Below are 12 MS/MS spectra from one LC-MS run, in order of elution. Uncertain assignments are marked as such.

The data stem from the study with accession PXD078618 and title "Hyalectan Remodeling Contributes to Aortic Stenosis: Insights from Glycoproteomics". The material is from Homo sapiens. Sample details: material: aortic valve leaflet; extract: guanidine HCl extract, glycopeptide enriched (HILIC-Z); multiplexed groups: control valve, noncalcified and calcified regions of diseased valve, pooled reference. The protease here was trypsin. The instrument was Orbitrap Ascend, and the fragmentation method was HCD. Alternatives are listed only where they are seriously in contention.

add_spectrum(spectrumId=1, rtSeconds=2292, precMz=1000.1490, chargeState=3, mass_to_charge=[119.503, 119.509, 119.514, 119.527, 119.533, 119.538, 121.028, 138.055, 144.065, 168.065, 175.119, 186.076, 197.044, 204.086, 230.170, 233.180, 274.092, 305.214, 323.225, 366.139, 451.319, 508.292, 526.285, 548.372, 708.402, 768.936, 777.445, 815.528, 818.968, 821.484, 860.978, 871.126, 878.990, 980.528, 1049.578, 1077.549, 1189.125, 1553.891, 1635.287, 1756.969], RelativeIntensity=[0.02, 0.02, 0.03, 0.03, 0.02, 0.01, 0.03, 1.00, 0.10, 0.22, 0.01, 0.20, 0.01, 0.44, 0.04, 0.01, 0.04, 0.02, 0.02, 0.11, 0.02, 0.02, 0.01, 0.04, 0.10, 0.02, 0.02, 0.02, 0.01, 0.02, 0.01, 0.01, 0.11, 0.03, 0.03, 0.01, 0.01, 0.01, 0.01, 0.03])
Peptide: [+304.2071]-GGNVTLPC[+57.0215]K[+304.2071] plus an N-glycan near 1445 Da; its composition is open, probability 90%
Peak annotations:
138.055: ox HexNAc fragment
144.065: ox HexNAc fragment
168.065: ox HexNAc-2H2O
186.076: ox HexNAc-H2O
204.086: ox HexNAc
305.214: whole tag
366.139: ox HexHexNAc
451.319: y1
708.402: y3
777.445: Y0(2+)
821.484: y4
878.990: Y1(2+)
980.528: Y2(2+)
1553.891: Y0
1756.969: Y1

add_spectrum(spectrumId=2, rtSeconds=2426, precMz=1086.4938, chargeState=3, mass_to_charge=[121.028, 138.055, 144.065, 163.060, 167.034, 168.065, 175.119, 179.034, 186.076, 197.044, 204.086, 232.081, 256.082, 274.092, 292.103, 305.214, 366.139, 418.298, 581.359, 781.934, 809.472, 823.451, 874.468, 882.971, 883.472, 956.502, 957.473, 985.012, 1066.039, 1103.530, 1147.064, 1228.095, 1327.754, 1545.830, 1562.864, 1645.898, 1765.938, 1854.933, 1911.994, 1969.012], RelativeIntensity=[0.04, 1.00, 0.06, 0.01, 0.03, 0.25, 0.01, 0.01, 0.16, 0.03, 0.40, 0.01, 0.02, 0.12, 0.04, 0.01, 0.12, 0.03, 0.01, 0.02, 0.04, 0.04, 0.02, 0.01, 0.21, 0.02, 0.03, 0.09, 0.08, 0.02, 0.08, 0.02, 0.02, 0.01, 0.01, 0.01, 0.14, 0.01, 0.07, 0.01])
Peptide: [+304.2071]-LYLDHNN[+1694.6027]LTR, probability 90%
Modifications: a TMTpro tag on the N-terminus and an N-glycan of composition HexNAc3Hex4Fuc1NeuAc1 on N7
Calculated mass: 3256.4565 Da
Mass error: +1.0 ppm
Explained intensity: 90%
Backbone bonds with an ion: 4 of 9
Order not shown by the fragments: L3-D4, H5-T9
Peak annotations:
138.055: ox HexNAc fragment
144.065: ox HexNAc fragment
168.065: ox HexNAc-2H2O
175.119: y1
186.076: ox HexNAc-H2O
204.086: ox HexNAc
274.092: ox NeuAc-H2O
292.103: ox NeuAc
305.214: whole tag
366.139: ox HexHexNAc
418.298: b1
581.359: b2
781.934: Y0(2+)
809.472: b4
883.472: Y1(2+)
956.502: Y1+Fuc(2+)
985.012: Y2(2+)
1066.039: Y3(2+)
1147.064: Y4(2+)
1228.095: Y5(2+)
1562.864: Y0
1765.938: Y1
1911.994: Y1+Fuc
1969.012: Y2

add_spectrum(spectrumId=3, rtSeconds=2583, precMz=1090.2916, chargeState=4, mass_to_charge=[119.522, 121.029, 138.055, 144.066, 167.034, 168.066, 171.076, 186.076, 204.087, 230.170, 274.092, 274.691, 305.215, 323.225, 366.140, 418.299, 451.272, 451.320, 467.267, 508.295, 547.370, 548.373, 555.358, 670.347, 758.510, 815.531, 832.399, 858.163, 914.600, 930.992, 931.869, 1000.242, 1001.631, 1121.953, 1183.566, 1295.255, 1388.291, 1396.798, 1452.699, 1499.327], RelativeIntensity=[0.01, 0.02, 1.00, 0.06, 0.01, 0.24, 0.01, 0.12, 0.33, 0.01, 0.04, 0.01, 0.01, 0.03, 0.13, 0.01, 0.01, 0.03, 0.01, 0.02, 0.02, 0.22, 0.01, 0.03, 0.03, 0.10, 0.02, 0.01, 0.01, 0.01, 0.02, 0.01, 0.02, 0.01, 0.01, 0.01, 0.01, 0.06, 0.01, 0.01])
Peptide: not identified

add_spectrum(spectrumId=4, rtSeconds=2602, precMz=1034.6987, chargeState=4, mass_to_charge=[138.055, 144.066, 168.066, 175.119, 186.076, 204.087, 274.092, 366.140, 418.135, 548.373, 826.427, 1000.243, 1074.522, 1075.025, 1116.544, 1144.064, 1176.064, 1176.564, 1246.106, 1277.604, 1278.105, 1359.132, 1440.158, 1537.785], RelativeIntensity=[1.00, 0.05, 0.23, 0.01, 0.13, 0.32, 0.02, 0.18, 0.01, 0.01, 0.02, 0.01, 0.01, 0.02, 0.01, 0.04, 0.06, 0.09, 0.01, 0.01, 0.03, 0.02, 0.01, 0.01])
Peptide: no reliable match

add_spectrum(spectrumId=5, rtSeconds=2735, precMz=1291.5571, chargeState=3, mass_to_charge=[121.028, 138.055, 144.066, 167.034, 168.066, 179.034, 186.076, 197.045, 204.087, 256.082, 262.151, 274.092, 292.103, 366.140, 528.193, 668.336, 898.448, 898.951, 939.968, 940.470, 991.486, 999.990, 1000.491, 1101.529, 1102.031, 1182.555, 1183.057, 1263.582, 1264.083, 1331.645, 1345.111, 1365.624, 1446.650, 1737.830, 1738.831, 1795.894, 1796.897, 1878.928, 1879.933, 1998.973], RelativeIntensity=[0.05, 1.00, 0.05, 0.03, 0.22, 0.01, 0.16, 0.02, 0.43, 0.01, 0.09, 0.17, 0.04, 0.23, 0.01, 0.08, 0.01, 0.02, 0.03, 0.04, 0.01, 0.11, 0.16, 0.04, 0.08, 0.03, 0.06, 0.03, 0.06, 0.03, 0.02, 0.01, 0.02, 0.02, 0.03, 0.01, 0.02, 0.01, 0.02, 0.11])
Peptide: [+304.2071]-FENQTGFPPPDSR with an N-glycan of about 2077 Da, composition not settled, probability 90%
Peak annotations:
138.055: ox HexNAc fragment
144.066: ox HexNAc fragment
168.066: ox HexNAc-2H2O
186.076: ox HexNAc-H2O
204.087: ox HexNAc
262.151: y2
366.140: ox HexHexNAc
528.193: ox Hex2HexNAc
668.336: y6
898.448: Y0(2+)
898.951: Y0(2+) M+1
999.990: Y1(2+)
1000.491: Y1(2+) M+1
1101.529: y10
1182.555: Y3(2+)
1183.057: Y3(2+) M+1
1263.582: Y4(2+)
1264.083: Y4(2+) M+1
1795.894: Y0
1796.897: Y0 M+1
1998.973: Y1

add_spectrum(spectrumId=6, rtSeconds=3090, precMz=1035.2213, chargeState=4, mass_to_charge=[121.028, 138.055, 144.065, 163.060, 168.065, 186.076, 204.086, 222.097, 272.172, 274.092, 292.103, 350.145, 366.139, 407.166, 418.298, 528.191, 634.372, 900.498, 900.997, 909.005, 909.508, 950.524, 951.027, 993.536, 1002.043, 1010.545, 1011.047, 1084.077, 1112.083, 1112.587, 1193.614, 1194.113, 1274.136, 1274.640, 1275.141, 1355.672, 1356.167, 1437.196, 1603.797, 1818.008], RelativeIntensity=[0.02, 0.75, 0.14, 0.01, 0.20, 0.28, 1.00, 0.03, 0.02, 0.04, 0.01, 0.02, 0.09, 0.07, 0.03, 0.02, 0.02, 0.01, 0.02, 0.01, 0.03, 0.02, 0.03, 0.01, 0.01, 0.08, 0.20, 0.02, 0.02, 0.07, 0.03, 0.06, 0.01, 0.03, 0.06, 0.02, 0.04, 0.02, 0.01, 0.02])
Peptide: [+304.2071]-ITDIEN[+2319.8358]GSLANIPR at M+1, probability 90%
Modifications: a TMTpro tag on the N-terminus and an N-glycan of composition HexNAc6Hex5NeuAc1 on N6
Calculated mass: 4135.8373 Da
Explained intensity: 87%
Backbone bonds with an ion: 3 of 13
Order not shown by the fragments: T2-D3, I4-I12, P13-R14
Peak annotations:
138.055: ox HexNAc fragment
144.065: ox HexNAc fragment
168.065: ox HexNAc-2H2O
186.076: ox HexNAc-H2O
204.086: ox HexNAc
272.172: y2
274.092: ox NeuAc-H2O
292.103: ox NeuAc
366.139: ox HexHexNAc
418.298: b1
528.191: ox Hex2HexNAc
634.372: b3
909.005: Y0(2+)
909.508: Y0(2+) M+1
1010.545: Y1(2+)
1011.047: Y1(2+) M+1
1112.083: Y2(2+)
1112.587: Y2(2+) M+1
1274.136: Y4(2+)
1274.640: Y4(2+) M+1
1275.141: Y4(2+) M+2

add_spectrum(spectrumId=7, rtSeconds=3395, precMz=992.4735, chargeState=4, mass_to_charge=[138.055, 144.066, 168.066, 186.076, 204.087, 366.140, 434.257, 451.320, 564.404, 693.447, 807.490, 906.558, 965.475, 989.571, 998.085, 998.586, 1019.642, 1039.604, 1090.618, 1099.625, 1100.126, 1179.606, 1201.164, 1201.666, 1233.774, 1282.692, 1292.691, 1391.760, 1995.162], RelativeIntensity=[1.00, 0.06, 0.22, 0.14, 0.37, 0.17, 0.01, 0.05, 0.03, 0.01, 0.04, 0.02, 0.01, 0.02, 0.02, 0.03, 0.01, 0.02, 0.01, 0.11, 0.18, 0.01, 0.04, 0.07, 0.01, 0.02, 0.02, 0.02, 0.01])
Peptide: [+304.2071]-EVNDTLLVNELK[+304.2071] with an N-glycan of about 1972 Da, composition not settled, probability 90%
Peak annotations:
138.055: ox HexNAc fragment
144.066: ox HexNAc fragment
168.066: ox HexNAc-2H2O
186.076: ox HexNAc-H2O
204.087: ox HexNAc
366.140: ox HexHexNAc
434.257: b1
451.320: y1
564.404: y2
693.447: y3
807.490: y4
906.558: y5
998.085: Y0(2+)
998.586: Y0(2+) M+1
1019.642: y6
1099.625: Y1(2+)
1100.126: Y1(2+) M+1
1201.164: Y2(2+)
1201.666: Y2(2+) M+1
1233.774: y8
1995.162: Y0

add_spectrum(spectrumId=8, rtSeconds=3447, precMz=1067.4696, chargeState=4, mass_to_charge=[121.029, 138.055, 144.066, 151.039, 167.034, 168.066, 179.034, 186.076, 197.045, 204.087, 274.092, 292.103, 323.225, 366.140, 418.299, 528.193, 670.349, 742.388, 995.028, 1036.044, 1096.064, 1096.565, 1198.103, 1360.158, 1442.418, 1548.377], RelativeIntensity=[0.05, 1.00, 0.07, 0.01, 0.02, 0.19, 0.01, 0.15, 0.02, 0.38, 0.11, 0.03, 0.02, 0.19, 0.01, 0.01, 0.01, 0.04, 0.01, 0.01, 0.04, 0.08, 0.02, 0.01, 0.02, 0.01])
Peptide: not identified

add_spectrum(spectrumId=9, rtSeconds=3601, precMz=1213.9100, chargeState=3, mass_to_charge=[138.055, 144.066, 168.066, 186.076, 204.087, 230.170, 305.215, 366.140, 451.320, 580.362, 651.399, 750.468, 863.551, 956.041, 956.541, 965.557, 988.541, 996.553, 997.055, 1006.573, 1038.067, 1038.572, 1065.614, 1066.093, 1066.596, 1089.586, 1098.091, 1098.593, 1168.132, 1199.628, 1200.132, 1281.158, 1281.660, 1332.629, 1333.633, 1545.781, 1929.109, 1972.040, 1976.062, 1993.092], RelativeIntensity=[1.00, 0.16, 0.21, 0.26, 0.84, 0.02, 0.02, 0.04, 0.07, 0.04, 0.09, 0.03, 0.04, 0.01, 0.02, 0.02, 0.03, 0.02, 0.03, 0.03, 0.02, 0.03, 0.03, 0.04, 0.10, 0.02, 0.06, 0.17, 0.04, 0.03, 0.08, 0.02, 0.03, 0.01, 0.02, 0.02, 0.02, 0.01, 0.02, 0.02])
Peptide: [+304.2071]-NM[+15.9949]TLFSDLVAEK[+304.2071] carrying about 1648 Da of N-glycan of unsettled composition, probability 90%
Peak annotations:
138.055: ox HexNAc fragment
144.066: ox HexNAc fragment
168.066: ox HexNAc-2H2O
186.076: ox HexNAc-H2O
204.087: ox HexNAc
305.215: whole tag
366.140: ox HexHexNAc
451.320: y1
580.362: y2
651.399: y3
750.468: y4
863.551: y5
996.553: Y0(2+)
997.055: Y0(2+) M+1
1065.614: y7
1098.091: Y1(2+)
1199.628: Y2(2+)
1200.132: Y2(2+) M+1

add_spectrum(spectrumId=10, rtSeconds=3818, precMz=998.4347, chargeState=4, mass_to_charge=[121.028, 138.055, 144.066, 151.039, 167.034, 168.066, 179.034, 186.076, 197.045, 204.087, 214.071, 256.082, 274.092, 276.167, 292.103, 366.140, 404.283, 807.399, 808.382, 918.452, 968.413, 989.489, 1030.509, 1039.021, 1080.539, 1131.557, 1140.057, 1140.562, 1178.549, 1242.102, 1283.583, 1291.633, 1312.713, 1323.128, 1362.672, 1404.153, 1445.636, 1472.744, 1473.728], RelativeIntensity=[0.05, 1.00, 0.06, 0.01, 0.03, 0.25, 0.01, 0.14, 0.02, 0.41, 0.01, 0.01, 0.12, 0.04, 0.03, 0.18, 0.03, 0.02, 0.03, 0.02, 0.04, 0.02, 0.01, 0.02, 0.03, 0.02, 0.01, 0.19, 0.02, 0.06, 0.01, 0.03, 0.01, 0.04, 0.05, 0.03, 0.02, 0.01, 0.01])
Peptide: no reliable match

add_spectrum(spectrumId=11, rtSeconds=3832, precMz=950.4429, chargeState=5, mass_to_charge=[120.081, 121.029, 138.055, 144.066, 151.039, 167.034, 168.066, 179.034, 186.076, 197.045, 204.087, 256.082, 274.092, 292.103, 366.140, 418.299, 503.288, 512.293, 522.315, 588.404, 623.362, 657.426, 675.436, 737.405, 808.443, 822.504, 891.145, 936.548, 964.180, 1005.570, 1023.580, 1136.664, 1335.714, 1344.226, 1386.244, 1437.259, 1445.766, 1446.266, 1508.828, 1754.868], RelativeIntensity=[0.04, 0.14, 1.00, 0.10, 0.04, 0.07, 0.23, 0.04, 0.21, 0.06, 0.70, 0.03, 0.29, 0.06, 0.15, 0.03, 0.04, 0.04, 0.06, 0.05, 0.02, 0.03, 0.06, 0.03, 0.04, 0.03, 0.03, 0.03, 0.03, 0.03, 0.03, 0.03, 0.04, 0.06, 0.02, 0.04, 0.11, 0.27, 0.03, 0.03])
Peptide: [+304.2071]-LGLSFNSISAVDNGSLANTPHLR with an N-glycan of about 2061 Da, composition not settled, probability 90%
Peak annotations:
120.081: imm F
138.055: ox HexNAc fragment
144.066: ox HexNAc fragment
168.066: ox HexNAc-2H2O
186.076: ox HexNAc-H2O
204.087: ox HexNAc
366.140: ox HexHexNAc
418.299: b1
522.315: y4
588.404: b3
623.362: y5
657.426: b4-18
675.436: b4
737.405: y6
808.443: y7
822.504: b5
936.548: b6
964.180: Y1(3+)
1005.570: b7-18
1023.580: b7
1136.664: b8
1344.226: Y0(2+)
1445.766: Y1(2+)
1446.266: Y1(2+) M+1
1508.828: b12

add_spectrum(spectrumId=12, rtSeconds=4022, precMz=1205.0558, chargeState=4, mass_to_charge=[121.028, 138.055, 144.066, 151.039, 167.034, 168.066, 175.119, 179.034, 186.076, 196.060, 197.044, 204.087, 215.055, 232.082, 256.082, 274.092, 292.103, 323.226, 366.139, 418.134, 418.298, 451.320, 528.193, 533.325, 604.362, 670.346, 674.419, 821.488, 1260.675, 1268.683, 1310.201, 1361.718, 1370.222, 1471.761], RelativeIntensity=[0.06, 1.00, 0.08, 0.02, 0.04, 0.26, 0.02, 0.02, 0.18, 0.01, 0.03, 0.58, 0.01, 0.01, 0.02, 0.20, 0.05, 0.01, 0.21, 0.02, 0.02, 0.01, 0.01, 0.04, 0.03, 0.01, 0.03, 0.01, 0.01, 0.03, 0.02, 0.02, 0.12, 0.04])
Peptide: [+304.2071]-LDAPTNLQFVN[+2278.8092]ETDSTVLVR at M+2, probability 90%
Modifications: a TMTpro tag on the N-terminus and an N-glycan of composition HexNAc5Hex6NeuAc1 on N11
Calculated mass: 4814.1597 Da
Explained intensity: 90%
Backbone bonds with an ion: 5 of 19
Order not shown by the fragments: P4-D14, S15-V19
Peak annotations:
138.055: ox HexNAc fragment
144.066: ox HexNAc fragment
168.066: ox HexNAc-2H2O
175.119: y1
186.076: ox HexNAc-H2O
204.087: ox HexNAc
274.092: ox NeuAc-H2O
292.103: ox NeuAc
366.139: ox HexHexNAc
418.298: b1
528.193: ox Hex2HexNAc
533.325: b2
604.362: b3
674.419: y6
1268.683: Y0(2+)
1361.718: y12-18
1370.222: Y1(2+)
1471.761: Y2(2+)